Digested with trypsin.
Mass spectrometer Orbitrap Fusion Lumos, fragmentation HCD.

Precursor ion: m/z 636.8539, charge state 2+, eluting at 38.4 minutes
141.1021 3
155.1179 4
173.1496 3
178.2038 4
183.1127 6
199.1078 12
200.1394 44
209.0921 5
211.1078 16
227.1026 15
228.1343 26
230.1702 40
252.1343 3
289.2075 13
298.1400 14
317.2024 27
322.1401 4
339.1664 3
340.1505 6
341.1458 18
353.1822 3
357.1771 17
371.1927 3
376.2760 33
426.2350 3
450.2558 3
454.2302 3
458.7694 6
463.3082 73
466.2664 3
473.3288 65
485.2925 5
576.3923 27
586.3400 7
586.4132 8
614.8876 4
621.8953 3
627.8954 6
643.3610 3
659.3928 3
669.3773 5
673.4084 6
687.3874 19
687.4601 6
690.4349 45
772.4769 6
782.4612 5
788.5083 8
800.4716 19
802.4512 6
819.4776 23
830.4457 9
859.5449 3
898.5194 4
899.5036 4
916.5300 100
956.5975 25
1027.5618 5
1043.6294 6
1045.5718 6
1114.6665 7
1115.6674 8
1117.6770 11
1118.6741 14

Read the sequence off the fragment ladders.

Neutral precursor mass: 1271.693 Da, from m/z 636.8539 at charge 2+.

Take water plus a proton (19.018) as the start and read the y series from the C-terminus:
y1 376.2760: +357.2582 = K(+229.16)
y2 463.3082: +87.0322 = S
y3 576.3923: +113.0841 = L/I
y4 690.4349: +114.0426 = N
y5 819.4776: +129.0427 = E
y6 916.5300: +97.0524 = P
y7 1045.5718: +129.0418 = E
Last y -> MH+ (whole peptide): 227.13 = possibly A + R, or L/I + N, or Q + V (order not shown)

Reading from the N-terminal end, the b series starts at a proton (1.007):
b2 228.1343: +227.1270 = possibly A + R, or L/I + N, or Q + V (order not shown)
b3 357.1771: +129.0428 = E
b4 454.2302: +97.0531 = P

Reading, N- to C-terminus: {227.1270}EPENLSK[TMT6plex] (unresolved stretches are given as masses). L stands for leucine or isoleucine, which have the same mass.

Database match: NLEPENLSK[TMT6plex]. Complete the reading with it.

227.1270 = NL (calculated 227.127)
Whole peptide: calculated 1271.692 Da, measured 1271.693.

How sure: 99%
Fragment annotation:
internal EP-28	199.1078
a2	200.1394
internal EP-18	209.0921
b2-17	211.1078
internal EP	227.1026
b2	228.1343
cleaved tag	230.1702
b3-18	339.1664
b3-17	340.1505
internal PEN	341.1458
b3	357.1771
y1	376.2760
a4	426.2350
y6-17^2	450.2558
b4	454.2302
y6^2	458.7694
y2	463.3082
y3	576.3923
y4-17	673.4084
y4	690.4349
y5-17	802.4512
y5	819.4776
y6-18	898.5194
y6-17	899.5036
y6	916.5300
y7-18	1027.5618
y7	1045.5718